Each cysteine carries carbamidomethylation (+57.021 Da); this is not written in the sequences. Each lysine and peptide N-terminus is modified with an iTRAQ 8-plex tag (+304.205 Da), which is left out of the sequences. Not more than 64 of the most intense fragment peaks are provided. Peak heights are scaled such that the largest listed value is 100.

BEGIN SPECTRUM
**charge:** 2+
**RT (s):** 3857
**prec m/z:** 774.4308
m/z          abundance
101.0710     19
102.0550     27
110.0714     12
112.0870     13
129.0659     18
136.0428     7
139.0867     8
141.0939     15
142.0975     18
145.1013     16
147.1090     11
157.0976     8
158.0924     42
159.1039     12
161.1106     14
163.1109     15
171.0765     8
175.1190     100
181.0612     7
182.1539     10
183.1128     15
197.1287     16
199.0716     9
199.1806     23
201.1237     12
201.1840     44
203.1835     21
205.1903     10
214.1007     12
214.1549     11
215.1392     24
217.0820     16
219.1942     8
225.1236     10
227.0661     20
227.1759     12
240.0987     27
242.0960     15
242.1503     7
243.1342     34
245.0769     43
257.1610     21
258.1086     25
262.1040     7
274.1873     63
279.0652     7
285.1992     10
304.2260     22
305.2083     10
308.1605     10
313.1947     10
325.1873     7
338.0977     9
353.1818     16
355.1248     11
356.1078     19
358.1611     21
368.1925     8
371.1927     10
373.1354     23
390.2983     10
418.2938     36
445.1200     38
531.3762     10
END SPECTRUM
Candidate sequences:
#1 LLEDEQLEVR (90%)
Mods: only the fixed ones
Elemental formula: C60[13C]7H114N17[15N]O23
Calculated monoisotopic mass: 1546.8509 Da
Precursor mass error: -2.5 ppm
Source protein: Proteasome activator complex subunit 4 (Psme4, A0A0G2KAX0)
Fragment assignments: {"y(1)": 175.1190, "y(2)": 274.1873, "b(1)": 418.2938, "b(2)": 531.3762, "y(1)-NH3": 158.0924, "y(2)-NH3": 257.1610, "a(1)": 390.2983, "internal EQL-H2O": 353.1818, "internal DEQ-H2O": 355.1248, "internal LED": 358.1611, "internal EQL": 371.1927, "internal DEQ": 373.1354, "imm. Q": 101.0710, "imm. E": 102.0550, "imm. R-NH3": 112.0870, "whole tag": 305.2083}

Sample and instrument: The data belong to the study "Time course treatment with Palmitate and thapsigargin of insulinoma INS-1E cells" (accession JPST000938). In terms of species, the sample is from Rattus rattus. Recorded for this sample: material: INS-1E insulinoma cells; strain: INS-1E. Proteins were subjected to digestion with trypsin. Fragmentation: HCD; instrument: LTQ Orbitrap Velos.